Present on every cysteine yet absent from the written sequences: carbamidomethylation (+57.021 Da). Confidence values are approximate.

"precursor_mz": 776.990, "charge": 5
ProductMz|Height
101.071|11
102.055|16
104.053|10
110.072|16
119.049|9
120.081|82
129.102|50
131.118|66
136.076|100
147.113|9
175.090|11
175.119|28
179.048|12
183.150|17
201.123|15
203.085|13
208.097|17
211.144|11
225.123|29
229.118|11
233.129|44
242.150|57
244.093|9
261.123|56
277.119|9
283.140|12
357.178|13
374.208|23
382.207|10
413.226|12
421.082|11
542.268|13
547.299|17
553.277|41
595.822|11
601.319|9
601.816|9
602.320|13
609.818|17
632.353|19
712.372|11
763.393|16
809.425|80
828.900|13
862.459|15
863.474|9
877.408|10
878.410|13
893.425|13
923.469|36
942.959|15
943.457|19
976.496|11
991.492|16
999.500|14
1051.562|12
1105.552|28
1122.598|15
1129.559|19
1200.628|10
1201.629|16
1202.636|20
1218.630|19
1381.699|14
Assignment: LQPGQVLHMVN(+0.98)ELYPYIVEFEEEAKNPGLETHR
Confidence in the match: likely, 65%
Not ruled out: LQPGQ(+0.98)VLHMVNELYPYIVEFEEEAKNPGLETHR [unlikely, 25%]
From protein: Aprataxin (APTX, Q7Z2E3) | Location: 95-127 | Taxon: Homo sapiens | Measured neutral mass: 3879.914 Da
Assignments (first sequence):
  175.119 y1
  413.226 y3
  542.268 y4
  712.372 y6
  809.425 y7
  923.469 y8
  1051.562 y9
  1122.598 y10
  828.900 y14 2+
  893.425 y15 2+
  942.959 y16 2+
  999.500 y17 2+
  1129.559 y19 2+
  242.150 b2
  1218.630 b11
  609.818 b11 2+
  225.123 b2-NH3
  1200.628 b11-H2O
  201.123 internal VE-CO
  229.118 internal VE
  233.129 internal YP-CO
  261.123 internal YP
  277.119 internal EF
  283.140 internal QPG
  374.208 internal LYP
  382.207 internal PGQV
  602.320 internal PYIVE
  632.353 internal PGQVLH
  101.071 Q immonium
  102.055 E immonium
  104.053 M immonium
  110.072 H immonium
  120.081 F immonium
  136.076 Y immonium
  943.457 y16 2+ 13C

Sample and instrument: The specimen is from Homo sapiens. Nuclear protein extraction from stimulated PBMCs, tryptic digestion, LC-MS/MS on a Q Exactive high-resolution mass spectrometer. The sample: material: peripheral blood mononuclear cells; treatment: inflammatory stimulation; extract: nuclear proteins; method: Q Exactive LC-MS/MS. Protein digestion was performed with trypsin. Note that fragmentation was by HCD.